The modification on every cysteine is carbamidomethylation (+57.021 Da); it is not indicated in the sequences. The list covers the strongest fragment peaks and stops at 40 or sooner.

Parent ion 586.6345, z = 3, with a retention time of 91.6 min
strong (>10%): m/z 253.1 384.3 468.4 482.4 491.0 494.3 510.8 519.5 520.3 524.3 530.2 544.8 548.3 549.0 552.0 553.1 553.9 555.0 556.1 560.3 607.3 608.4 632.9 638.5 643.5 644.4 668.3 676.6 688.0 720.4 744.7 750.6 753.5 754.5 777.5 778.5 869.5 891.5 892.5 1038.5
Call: DHMAQHFNGLLEIAR[Label:13C(6)] (very high)
Mods: a heavy SILAC label on R15 | Formula: C70[13C]6H118N24O22S | Explained intensity: 62% | Bonds covered: 7 of 14 | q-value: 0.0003 | Species: Homo sapiens | Order not fixed by the main ion series: A4-F7, G9-L10, E12-R15
Peak assignments:
  494.3 y4
  607.3 y5
  777.5 y7
  891.5 y8
  688.0 y12^2
  753.5 y13^2
  548.3 y14^3
  253.1 b2
  632.9 b11^2
  643.5 y11-18^2
  482.4 b8-18^2
  510.8 b9-18^2 or y9-18^2
  720.4 b6 or y6
  1038.5 y9 or b9
  608.4 y5 M+1
  778.5 y7 M+1
  892.5 y8 M+1

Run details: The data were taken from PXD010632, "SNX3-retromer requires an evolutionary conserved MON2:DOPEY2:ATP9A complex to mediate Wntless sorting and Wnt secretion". Species of origin: Homo sapiens. Sample details: strain: RPE-1; material: cell lysate; extract: GFP nanotrap immunoprecipitation; silac channels: GFP (light), GFP-SNX3 (medium), GFP-SNX12 (heavy). The digesting enzyme was trypsin. Tandem mass spectra were obtained on LTQ Orbitrap Velos by means of CID fragmentation. MS2 resolution: low (0.5 m/z tolerance).